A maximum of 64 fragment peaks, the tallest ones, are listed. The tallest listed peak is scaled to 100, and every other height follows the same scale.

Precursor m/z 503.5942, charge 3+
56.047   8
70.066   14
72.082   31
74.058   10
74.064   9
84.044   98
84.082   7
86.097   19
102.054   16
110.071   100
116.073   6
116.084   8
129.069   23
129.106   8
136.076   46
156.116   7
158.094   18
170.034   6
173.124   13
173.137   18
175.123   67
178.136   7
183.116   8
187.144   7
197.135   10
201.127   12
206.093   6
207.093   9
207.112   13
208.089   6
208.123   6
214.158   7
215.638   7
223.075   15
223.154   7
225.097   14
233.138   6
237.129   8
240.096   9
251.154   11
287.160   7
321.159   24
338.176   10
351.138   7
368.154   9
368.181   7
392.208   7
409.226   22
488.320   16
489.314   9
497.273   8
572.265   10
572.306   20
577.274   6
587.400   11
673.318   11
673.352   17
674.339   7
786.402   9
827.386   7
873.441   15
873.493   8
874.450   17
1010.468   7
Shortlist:
* EQQLHSLTYAYR, highly likely, 90%
Molecular formula: C67H101N19O21
Monoisotopic mass: 1507.7419 Da
Precursor error: +12.5 ppm
Explained intensity: 44%
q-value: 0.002
Protein match: Large ribosomal subunit protein bL20 (rplT, A0QYU6)
Residues: 37-48
Neutral mass: 1507.761 Da
Stretches of unproven order: E1-H5, Y9-A10, Y11-R12
Ion assignments:
y2: 338.176
y4: 572.265
y5: 673.318
y6: 786.402
y7: 873.441
y1-NH3: 158.094
y2-NH3: 321.159
b2-H2O: 240.096
b3-H2O: 368.154
b10-H2O^2: 577.274
a1: 102.054
imm T: 74.058
imm E-H2O: 84.044
imm L/I: 86.097
imm H: 110.071
imm Y: 136.076
y7 13C: 874.450

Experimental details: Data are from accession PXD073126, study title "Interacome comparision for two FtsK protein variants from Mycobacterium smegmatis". The sample under study is from Mycolicibacterium smegmatis MKD8. Sample details: material: cell lysate; genotype: N-terminally truncated FtsK-HaloTag (sFtsK-HT); time: exponential phase (OD600 about 0.8); extract: HaloTag affinity pull-down, on-bead tryptic digest. The digest was prepared with trypsin. Data acquired on Synapt XS.